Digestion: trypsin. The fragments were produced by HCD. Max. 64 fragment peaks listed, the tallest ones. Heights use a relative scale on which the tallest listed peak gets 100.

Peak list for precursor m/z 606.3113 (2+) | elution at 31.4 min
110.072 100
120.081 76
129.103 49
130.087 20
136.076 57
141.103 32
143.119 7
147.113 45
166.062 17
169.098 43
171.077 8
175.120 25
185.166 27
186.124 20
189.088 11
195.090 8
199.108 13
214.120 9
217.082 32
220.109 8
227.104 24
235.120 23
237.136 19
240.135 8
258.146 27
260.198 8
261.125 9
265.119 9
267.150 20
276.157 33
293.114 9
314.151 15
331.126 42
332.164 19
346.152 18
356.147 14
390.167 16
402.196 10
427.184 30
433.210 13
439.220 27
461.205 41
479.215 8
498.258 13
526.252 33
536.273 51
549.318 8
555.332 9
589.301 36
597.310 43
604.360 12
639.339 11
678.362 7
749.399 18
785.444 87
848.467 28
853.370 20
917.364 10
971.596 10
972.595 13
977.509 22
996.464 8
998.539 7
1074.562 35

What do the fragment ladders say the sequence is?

The precursor ion (m/z 606.3113, charge 2+) has a neutral mass of 1210.608 Da.

y fragments, read from the C-terminus, starting with one water and one proton (19.018):
y1 175.120: +156.102 = R
y? 549.318: +374.198 = a gap of unknown composition
y? 678.362: +129.044 = possibly E
y? 749.399: +71.037 = A
y? 848.467: +99.068 = V
y? 977.509: +129.042 = E
y? 1074.562: +97.053 = P
Whole peptide (MH+) minus the last y ion: 137.05 = H

Together the steps give HPEVA{129.044}{374.198}R, with each open stretch written as its mass.

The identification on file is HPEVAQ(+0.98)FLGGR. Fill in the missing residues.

129.044: Q(+0.98), 129.043 by calculation
374.198: FLGG, 374.195 by calculation
Calculated mass 1210.609 Da; observed 1210.608 Da.

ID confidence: 0.99
Peaks accounted for:
imm H	110.072
imm F	120.081
y1	175.120
b2	235.120
b6++	332.164
b3-H2O	346.152
PEVAQ(+0.98) internal	526.252
y5	549.318
precursor-H2O++	597.310
y6	678.362
y7	749.399
y8	848.467
y9	977.509
y10	1074.562